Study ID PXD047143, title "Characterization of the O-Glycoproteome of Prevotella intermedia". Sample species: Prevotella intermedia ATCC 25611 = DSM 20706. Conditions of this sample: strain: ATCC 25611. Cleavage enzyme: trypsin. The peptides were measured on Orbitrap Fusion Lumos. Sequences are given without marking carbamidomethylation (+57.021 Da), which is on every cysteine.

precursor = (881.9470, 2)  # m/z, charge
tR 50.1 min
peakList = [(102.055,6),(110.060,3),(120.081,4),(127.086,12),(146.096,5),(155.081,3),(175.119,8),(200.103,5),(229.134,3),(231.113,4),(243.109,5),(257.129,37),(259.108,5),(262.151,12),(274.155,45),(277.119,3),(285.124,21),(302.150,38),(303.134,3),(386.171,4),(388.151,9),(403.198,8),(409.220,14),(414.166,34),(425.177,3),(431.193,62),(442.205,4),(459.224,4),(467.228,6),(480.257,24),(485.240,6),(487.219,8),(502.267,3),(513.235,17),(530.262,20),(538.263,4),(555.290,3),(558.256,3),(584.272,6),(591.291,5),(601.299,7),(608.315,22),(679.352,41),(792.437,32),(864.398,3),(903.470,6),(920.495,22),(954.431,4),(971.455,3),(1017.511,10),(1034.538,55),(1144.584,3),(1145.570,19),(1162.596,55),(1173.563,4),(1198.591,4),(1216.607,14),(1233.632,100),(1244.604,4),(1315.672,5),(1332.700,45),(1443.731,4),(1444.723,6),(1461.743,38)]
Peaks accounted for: {"175.119": "y1", "262.151": "y2", "409.220": "y3", "480.257": "y4", "608.315": "y5", "679.352": "y6", "792.437": "y7", "920.495": "y8", "1034.538": "y9", "1162.596": "y10", "1233.632": "y11", "1332.700": "y12", "1461.743": "y13", "155.081": "b1", "302.150": "b2", "431.193": "b3", "530.262": "b4", "601.299": "b5", "971.455": "b8", "591.291": "y5-NH3", "903.470": "y8-NH3", "1017.511": "y9-NH3", "1144.584": "y10-H2O", "1145.570": "y10-NH3", "1216.607": "y11-NH3", "1315.672": "y12-NH3", "1443.731": "y13-H2O", "1444.723": "y13-NH3", "285.124": "b2-NH3", "414.166": "b3-NH3", "513.235": "b4-NH3", "584.272": "b5-NH3", "954.431": "b8-NH3", "127.086": "a1", "274.155": "a2", "403.198": "a3", "502.267": "a4", "200.103": "internal AQ", "243.109": "internal QN", "259.108": "internal FE-H2O", "277.119": "internal FE", "442.205": "internal AQNQ", "102.055": "E immonium", "120.081": "F immonium"}
Likeliest peptide: (+26)-QFEVAQNQLAQAFSR
How sure: 85%
Calculated monoisotopic mass: 1761.8798 Da
Intensity explained: 88%
Cleavages seen: 14 of 14
Neutral mass: 1761.879 Da